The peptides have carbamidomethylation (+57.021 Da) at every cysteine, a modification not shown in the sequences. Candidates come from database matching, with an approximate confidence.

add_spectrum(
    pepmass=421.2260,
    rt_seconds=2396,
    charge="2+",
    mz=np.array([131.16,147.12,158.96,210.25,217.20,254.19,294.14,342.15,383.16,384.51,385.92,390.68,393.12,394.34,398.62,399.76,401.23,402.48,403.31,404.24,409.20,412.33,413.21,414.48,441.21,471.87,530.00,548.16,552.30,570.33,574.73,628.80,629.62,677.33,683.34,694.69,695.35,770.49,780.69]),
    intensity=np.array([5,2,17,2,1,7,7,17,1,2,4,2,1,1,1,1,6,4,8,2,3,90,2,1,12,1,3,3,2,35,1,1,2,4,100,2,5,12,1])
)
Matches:
1. ASLEFFK (confidence 99%)
Chemical formula: C41H60N8O11 | Monoisotopic mass: 840.4382 Da | Matched intensity: 88% | Bond coverage: 6 of 6 | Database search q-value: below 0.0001 | Residues the ladder does not order: none
Explained peaks: y5 at 683.34, prec-H2O++ at 412.33, y4 at 570.33, y5++ at 342.15, b2 at 158.96, y3 at 441.21, y6 at 770.49, b3-H2O at 254.19, y2 at 294.14, b4 at 401.23, b6 at 695.35, a2 at 131.16, b6-H2O at 677.33, y6++ at 385.92, b5 at 548.16, y1 at 147.12

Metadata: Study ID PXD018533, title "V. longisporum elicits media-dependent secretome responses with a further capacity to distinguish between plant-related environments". Source species: Verticillium longisporum. Experimental condition: strain: Vl43; material: culture supernatant (exoproteome); medium: simulated xylem medium; time: 4 days in test medium after 4 days pre-culture. Protein cleavage by trypsin. Tandem mass spectra were obtained on LTQ Orbitrap Velos by means of CID fragmentation. Fragment m/z values are accurate only to about 0.5.